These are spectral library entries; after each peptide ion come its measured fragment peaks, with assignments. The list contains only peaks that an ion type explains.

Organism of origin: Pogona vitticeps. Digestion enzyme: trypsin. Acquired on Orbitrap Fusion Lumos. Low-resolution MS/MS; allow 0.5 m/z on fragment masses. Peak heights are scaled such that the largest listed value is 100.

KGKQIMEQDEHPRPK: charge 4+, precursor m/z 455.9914
186.20	6	b(2)
244.21	13	y(2)
249.22	13	y(4)^2+
297.29	17	b(3)-17
314.26	8	b(3)
317.91	13	y(5)^2+
382.26	17	y(3)-18 or y(6)^2+
399.39	10	b(7)-18^2+
408.42	10	b(7)^2+
425.27	14	b(4)-17
439.95	11	y(7)^2+
442.31	14	b(4)
497.38	100	y(4)
503.97	19	y(8)^2+
529.92	14	b(9)^2+
538.35	11	b(5)-17
555.37	8	b(5)
565.30	22	y(14)^3+
568.47	51	y(9)^2+
617.37	10	y(5)-17
634.11	66	y(10)^2+
690.33	8	y(11)^2+
754.56	12	y(12)^2+
763.45	9	y(6)
878.53	13	y(7)
1006.57	6	y(8)
Assignment confidence: secure

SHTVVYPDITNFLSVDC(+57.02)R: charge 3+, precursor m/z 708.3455
175.09	9	y(1)
213.13	13	b(4)^2+
225.18	10	b(2)
326.20	11	b(3)
335.19	29	y(2)
425.25	13	b(4)
450.30	17	b(8)^2+ or y(3)
506.33	13	b(5)-18
524.32	40	b(5)
549.15	29	y(4)
557.38	17	b(10)^2+
636.32	100	y(5)
659.39	11	a(6)
669.38	19	b(6)-18
687.44	73	b(6)
688.38	20	b(6) isotope
749.39	71	y(6)
756.41	8	a(7)
837.63	9	b(15)^2+
896.38	36	y(7)
899.45	72	b(8) or y(15)^2+
993.47	16	y(8)-17
1010.44	53	y(8)
1012.52	20	b(9)
1111.54	31	y(9)
1113.57	13	b(10)
1209.63	11	b(11)-18
1227.62	23	b(11)
1374.73	10	b(12)
Assignment confidence: secure

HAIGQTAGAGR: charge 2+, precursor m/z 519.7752
181.16	11	a(2)
209.17	41	b(2)
304.25	11	b(3)-18
322.28	11	b(3)
360.22	3	y(4)
431.31	3	y(5)
507.38	2	b(5)
510.85	19	precursor-18^2+
532.31	7	y(6)
608.36	1	b(6)
660.38	6	y(7)
679.45	1	b(7)
717.42	52	y(8)
736.45	1	b(8)
807.42	1	b(9)
813.47	3	y(9)-17
830.50	100	y(9)
864.51	1	b(10)
901.48	53	y(10)
Assignment confidence: secure

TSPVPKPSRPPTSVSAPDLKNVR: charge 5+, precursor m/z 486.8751
161.22	17	a(2)
189.18	10	b(2)
315.57	38	y(5)^2+
388.38	14	y(3)
500.36	11	y(9)^2+
516.43	14	y(4)
623.56	11	b(12)^2+
629.50	18	y(5)
650.47	10	y(18)^3+
683.04	35	y(19)^3+
744.62	12	y(6)
841.52	24	y(7)
911.27	100	y(17)^2+
999.54	7	y(9)
Assignment confidence: secure